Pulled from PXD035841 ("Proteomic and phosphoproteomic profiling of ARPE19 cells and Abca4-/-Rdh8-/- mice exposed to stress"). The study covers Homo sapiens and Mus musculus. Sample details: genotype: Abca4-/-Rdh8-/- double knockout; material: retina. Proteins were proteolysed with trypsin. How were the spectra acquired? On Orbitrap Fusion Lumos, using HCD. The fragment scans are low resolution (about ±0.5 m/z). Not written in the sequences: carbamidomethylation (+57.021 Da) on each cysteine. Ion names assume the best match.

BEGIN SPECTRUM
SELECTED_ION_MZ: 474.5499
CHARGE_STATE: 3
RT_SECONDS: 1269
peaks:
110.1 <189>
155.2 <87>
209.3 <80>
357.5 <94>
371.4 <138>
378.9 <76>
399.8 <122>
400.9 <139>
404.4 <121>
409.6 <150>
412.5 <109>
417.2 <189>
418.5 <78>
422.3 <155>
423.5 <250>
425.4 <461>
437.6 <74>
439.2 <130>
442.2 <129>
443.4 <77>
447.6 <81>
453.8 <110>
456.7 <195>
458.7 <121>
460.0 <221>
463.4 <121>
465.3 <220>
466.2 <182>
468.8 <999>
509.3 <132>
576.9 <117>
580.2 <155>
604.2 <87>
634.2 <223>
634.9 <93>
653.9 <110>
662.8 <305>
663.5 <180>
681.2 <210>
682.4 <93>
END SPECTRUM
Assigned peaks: y4 509.3, y5 580.2, y6 681.2, y7^2 409.6, y11^2 634.2, y12^2 662.8, b2 155.2, b6 604.2, b7^2 371.4, p-18^3 468.8, immonium H 110.1
Best hit: PGPQSHHTACSSR
Confidence in the match: firm
Mods: only the fixed ones
Elemental formula: C56H88N22O20S
Error: +0.9 ppm
Share of listed intensity explained: 39%
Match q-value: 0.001
Taxon: Mus musculus
Order taken from the database: P3-H6, C10-R13